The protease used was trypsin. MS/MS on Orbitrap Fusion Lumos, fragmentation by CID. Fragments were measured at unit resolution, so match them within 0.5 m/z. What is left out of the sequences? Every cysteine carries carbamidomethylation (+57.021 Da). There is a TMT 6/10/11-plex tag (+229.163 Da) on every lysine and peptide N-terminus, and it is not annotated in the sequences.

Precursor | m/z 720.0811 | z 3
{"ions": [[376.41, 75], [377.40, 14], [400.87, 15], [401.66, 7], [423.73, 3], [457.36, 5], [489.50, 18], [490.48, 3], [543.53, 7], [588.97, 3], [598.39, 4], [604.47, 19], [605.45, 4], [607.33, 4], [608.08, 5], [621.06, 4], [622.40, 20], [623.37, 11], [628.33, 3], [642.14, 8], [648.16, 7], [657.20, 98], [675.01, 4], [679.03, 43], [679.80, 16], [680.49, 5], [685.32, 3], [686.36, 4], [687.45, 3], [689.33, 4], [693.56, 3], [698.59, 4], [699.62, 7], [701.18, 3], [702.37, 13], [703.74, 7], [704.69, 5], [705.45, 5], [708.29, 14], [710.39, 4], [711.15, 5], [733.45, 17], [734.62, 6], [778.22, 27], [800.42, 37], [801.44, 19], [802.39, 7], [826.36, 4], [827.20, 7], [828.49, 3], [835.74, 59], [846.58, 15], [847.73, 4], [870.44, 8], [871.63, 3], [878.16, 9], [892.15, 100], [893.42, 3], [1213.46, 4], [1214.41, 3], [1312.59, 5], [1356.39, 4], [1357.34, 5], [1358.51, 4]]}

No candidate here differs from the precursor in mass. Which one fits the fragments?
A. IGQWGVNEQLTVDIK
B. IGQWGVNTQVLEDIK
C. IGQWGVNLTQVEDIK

IGQWGVNTQVLEDIK, candidate B.

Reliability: firm, 99%
Annotated peaks: 376.41 = y1, 489.50 = y2, 604.47 = y3, 733.45 = y4, 846.58 = y5, 870.44 = b6, 543.53 = b8 2+, 657.20 = b10 2+, 778.22 = b12 2+, 835.74 = b13 2+, 892.15 = b14 2+, 828.49 = y5-H2O, 377.40 = y1 isotope, 490.48 = y2 isotope, 605.45 = y3 isotope, 734.62 = y4 isotope, 847.73 = y5 isotope, 871.63 = b6 isotope